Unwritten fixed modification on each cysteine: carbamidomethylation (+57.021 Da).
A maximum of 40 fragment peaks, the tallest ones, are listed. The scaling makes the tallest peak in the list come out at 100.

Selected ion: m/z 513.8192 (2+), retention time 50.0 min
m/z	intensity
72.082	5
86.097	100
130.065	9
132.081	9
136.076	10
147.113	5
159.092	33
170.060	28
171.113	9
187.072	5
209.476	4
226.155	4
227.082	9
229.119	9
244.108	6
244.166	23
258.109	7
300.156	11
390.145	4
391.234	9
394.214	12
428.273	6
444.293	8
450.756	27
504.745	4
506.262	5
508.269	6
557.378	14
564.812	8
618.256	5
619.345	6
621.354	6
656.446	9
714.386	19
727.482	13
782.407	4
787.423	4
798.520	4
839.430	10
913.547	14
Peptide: IN[Deamidated]AAVLLVGR, very strong
Modified residues: deamidation on N2 | Precursor mass error: +0.5 ppm | Explained intensity: 40% | Backbone bonds with an ion: 6 of 9 | Residues whose order the peaks leave open: L7-R10
Ions assigned: 72.082 immonium V | 86.097 immonium L/I | 229.119 b2 | 258.109 internal N[Deamidated]AA | 300.156 b3 | 444.293 y4 | 557.378 y5 | 656.446 y6 | 727.482 y7 | 798.520 y8 | 913.547 y9

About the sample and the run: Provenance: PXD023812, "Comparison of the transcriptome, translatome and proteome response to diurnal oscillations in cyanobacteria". Sample species: Synechocystis sp. PCC 6803 substr. GT-I. Sample details: strain: PCC 6803 substrain GT-I; material: cells; medium: BG-11; setting: turbidostat photobioreactor, artificial day-night light regime, 7% CO2. Digestion of the proteins employed trypsin. Mass spectrometer: Q Exactive HF. Fragmentation method: HCD.